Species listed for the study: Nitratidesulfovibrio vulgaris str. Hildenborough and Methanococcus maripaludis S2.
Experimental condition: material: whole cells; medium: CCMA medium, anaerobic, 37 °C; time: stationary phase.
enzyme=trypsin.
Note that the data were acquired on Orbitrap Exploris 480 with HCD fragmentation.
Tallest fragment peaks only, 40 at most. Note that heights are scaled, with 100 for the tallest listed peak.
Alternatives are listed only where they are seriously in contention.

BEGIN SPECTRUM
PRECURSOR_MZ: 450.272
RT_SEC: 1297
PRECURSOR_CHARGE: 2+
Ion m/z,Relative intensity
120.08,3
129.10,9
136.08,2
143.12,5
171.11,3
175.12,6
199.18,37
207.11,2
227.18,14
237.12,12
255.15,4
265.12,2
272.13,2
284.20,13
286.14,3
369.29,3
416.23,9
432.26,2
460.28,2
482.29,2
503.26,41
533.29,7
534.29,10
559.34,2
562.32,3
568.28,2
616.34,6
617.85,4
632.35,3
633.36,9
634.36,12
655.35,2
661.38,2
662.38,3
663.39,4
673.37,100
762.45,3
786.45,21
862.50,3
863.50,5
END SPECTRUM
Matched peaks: 143.12 [internal LG-CO], 171.11 [internal LG], 175.12 [y1], 199.18 [a2], 227.18 [b2], 255.15 [y2-NH3], 284.20 [b3], 416.23 [y4], 503.26 [y5], 616.34 [y6], 655.35 [y7-H2O], 673.37 [y7], 786.45 [y8]
Top candidate: ILGISGSPR
Posterior probability: 99%
Formula: C39H70N12O12
Calculated monoisotopic mass: 898.5236 Da
Matched intensity: 69%
Backbone bonds with an ion: 6 of 8
Neutral mass: 898.529 Da
Order not fixed by the main ion series: G6-P8